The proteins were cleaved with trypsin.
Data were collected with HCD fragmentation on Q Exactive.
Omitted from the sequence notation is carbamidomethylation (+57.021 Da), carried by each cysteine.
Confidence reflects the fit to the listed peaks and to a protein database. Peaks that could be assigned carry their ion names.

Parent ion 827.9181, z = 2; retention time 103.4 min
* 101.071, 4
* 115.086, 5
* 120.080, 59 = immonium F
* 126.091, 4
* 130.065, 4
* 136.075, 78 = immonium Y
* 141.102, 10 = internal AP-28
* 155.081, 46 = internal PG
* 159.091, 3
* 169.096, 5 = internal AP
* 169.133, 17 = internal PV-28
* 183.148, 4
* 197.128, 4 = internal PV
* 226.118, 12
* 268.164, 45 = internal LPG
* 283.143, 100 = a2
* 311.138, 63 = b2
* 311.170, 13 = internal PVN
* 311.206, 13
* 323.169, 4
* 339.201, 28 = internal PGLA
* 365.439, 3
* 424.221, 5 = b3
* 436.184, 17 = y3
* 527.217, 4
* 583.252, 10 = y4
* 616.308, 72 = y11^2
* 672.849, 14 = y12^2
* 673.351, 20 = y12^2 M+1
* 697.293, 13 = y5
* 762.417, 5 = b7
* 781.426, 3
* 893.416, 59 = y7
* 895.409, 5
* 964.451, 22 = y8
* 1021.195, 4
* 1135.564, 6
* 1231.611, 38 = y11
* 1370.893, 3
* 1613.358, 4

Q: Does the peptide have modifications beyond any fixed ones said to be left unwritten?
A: Modifications to report: none.

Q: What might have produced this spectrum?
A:
  FYLPGLAPVNFCEK	firm

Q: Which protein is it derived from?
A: Transmembrane 9 superfamily member (Bma-tag-123, A0A0K0J988), residues 21 to 34.